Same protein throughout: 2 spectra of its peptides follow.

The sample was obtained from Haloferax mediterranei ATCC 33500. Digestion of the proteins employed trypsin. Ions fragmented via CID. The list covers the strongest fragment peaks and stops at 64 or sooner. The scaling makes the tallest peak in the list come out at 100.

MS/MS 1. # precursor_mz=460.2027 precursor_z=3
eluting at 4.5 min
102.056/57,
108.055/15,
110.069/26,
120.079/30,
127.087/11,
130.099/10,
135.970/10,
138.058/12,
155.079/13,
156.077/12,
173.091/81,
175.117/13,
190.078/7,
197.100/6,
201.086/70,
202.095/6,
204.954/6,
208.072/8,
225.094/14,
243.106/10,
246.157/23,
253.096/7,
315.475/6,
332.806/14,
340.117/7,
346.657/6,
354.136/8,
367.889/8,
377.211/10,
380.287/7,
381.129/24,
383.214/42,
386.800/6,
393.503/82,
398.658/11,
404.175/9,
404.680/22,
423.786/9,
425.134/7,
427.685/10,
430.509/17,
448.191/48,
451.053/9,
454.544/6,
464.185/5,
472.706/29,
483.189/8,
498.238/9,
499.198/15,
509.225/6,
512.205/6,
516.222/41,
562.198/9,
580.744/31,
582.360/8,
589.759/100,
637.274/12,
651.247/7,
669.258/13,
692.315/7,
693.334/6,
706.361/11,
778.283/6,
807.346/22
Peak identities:
- y1, 175.117
- y2, 246.157
- y3, 383.214
- y4, 498.238
- y6, 692.315
- y7, 807.346
- y7++, 404.175
- y8++, 472.706
- y9++, 516.222
- y10++, 589.759
- y10+++, 393.503
- b2, 201.086
- y10-H2O++, 580.744
- b6-H2O, 669.258
- a2, 173.091
- imm. E, 102.056
- imm. H, 110.069
- imm. F, 120.079
Likeliest peptide: AEFSHDGHDHAR
Estimated probability: 99%

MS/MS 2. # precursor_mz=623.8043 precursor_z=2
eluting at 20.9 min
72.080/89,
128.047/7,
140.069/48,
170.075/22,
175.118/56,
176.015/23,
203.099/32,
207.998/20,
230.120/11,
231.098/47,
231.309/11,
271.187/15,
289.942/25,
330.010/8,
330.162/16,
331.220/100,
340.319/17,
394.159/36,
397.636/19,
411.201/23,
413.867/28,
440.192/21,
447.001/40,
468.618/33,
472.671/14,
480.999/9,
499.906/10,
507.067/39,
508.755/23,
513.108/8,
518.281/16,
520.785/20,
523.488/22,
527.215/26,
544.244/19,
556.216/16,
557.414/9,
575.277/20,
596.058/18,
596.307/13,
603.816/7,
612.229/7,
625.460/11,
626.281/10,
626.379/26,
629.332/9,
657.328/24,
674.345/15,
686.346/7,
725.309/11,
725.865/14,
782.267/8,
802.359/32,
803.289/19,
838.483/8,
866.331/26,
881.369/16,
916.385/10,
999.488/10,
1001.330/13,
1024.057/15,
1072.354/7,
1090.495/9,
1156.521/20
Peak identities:
- y1, 175.118
- y2, 331.220
- y5, 674.345
- y8++, 508.755
- b2, 231.098
- b3, 330.162
- b6, 686.346
- b8, 916.385
- y4-NH3, 544.244
- y5-NH3, 657.328
- y8-NH3, 999.488
- b5-NH3, 556.216
- a2, 203.099
- imm. V, 72.080
Likeliest peptide: TEVNELDDRR
Estimated probability: 99%

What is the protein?
A-type ATP synthase subunit I (atpI, I3R1C6).

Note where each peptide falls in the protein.
TEVNELDDRR (100-109), AEFSHDGHDHAR (312-323).

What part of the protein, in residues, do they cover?
3% of the protein: 22 of 729 residues.